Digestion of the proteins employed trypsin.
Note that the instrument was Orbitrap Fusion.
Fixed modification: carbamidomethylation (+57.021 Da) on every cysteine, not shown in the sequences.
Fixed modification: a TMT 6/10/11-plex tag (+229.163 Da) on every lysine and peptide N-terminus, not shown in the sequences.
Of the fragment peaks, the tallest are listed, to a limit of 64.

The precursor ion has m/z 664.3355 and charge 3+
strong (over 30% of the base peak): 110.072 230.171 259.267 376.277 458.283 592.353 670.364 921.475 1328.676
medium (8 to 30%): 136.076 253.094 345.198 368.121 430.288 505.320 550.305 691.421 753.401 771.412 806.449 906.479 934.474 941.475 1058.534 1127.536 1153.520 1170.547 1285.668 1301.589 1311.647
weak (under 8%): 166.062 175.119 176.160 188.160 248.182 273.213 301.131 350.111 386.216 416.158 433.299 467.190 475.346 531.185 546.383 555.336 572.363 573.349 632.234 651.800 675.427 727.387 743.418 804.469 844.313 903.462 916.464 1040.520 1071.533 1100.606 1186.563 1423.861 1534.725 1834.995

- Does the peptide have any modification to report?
  Nope.

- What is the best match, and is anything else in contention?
  DIPNTYHDDVSEK [0.90]

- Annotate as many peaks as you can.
  y1 376.277 | y2 505.320 | y3 592.353 | y4 691.421 | y5 806.449 | y6 921.475 | y7 1058.534 | b1 345.198 | b2 458.283 | b3 555.336 | y6-H2O 903.462 | y7-H2O 1040.520 | b5-NH3 753.401 | b6-NH3 916.464 | a2 430.288 | internal-HDD 368.121 | internal-YHD 416.158 | internal-HDDV 467.190 | internal-YHDD 531.185 | imm. H 110.072 | imm. Y 136.076 | intact tag 230.171

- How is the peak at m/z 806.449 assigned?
  m/z 806.449 is assigned as y5, that is, the last 5 residues (DVSEK), charge 1+.

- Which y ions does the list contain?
  y1, y2, y3, y4, y5, y6 and y7.

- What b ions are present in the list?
  b1, b2 and b3.